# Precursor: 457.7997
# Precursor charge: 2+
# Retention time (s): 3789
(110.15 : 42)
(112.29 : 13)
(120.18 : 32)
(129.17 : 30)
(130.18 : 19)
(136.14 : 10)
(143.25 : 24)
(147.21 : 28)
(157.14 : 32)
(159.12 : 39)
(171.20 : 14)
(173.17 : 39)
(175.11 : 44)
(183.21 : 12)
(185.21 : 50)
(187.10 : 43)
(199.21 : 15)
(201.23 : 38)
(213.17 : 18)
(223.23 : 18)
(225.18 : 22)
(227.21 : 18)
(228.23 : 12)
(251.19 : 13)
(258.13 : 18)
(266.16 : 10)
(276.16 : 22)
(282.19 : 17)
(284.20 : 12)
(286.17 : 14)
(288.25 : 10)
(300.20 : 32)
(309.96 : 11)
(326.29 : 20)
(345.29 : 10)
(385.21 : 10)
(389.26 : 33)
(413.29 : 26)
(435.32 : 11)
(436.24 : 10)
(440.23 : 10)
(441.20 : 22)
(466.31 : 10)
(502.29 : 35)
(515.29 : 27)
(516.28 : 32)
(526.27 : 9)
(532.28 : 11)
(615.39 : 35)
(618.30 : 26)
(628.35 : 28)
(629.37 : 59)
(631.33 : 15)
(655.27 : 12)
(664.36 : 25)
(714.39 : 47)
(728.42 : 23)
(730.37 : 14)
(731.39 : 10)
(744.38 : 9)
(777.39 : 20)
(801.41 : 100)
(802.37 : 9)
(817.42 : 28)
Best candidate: ISVLLLEK
Probability: 99%
PTMs: none; Precursor mass error: +0.0 ppm; Share of listed intensity explained: 33%; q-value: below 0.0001
Fragment matches: y1 147.21, a2 173.17, b2-H2O 183.21, b2 201.23, y2-H2O 258.13, y2 276.16, b3-H2O 282.19, b3 300.20, y3 389.26, b4 413.29, y4 502.29, b5 526.27, y5 615.39, y6 714.39, y7 801.41, y7 iso1 802.37

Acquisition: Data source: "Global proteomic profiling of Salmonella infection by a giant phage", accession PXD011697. Material from Salmonella phage SPN3US was analysed. Sample details: material: cells; medium: M9CA medium with glucose. Enzyme used for proteolysis: trypsin. Run on Orbitrap Fusion Lumos. Expect fragment mass errors of up to 0.5 m/z.